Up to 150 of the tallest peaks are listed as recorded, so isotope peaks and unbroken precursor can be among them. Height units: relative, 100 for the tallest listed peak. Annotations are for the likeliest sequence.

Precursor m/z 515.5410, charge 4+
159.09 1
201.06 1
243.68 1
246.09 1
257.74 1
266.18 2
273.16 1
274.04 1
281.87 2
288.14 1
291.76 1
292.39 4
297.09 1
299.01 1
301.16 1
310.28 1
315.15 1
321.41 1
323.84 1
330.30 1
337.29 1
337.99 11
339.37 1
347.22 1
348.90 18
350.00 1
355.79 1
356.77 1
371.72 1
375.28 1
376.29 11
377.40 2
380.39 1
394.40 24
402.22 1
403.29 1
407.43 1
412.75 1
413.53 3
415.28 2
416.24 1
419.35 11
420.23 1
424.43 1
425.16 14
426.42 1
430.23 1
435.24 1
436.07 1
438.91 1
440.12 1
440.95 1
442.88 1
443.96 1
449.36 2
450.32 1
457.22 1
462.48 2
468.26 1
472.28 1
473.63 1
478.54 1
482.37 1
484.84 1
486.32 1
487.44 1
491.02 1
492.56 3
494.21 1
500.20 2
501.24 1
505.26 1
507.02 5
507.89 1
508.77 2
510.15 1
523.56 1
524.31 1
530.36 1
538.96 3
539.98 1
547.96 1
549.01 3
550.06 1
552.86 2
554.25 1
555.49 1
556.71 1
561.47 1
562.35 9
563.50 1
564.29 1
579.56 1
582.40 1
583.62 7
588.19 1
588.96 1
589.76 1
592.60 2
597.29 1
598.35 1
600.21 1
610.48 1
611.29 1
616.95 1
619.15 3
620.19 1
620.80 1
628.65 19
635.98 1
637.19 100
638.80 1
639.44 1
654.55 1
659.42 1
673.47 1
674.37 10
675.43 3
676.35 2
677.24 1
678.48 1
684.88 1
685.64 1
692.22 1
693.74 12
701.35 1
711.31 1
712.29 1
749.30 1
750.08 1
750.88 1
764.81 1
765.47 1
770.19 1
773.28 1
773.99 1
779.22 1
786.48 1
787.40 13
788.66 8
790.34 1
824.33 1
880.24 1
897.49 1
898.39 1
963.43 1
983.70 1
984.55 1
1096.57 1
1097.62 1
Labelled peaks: 637.19 y9^2+, 394.40 b5^2+ or y4-H2O^2+, 787.40 b5, 693.74 y10^2+, 376.29 y1, 674.37 b4, 562.35 y2, 675.43 b4 isotope, 492.56 b7^2+, 549.01 b8^2+, 538.96 y7^2+, 415.28 b2, 592.60 b9^2+, 377.40 y1 isotope, 563.50 y2 isotope, 416.24 b2 isotope
Possible peptides:
1. [TMT6plex]-GQVC[Carbamidomethyl]LPVISAENWK[TMT6plex] (confidence 99%)
Modified residues: a TMT 6/10/11-plex tag on the N-terminus, carbamidomethylation on C4 and a TMT 6/10/11-plex tag on K14; Monoisotopic mass: 2058.1338 Da; Precursor error: +0.5 ppm; Explained intensity: 53%; Cleavages seen: 8 of 13; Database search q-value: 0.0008; Neutral mass: 2058.135 Da

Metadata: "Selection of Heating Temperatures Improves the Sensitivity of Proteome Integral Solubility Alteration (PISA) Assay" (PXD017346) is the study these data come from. This one is from Homo sapiens. Recorded for this sample: material: cell line lysate. Proteolysis was carried out with trypsin. Instrument and fragmentation method: Orbitrap Fusion, CID. Fragment masses are of low resolution, good to about 0.5 m/z.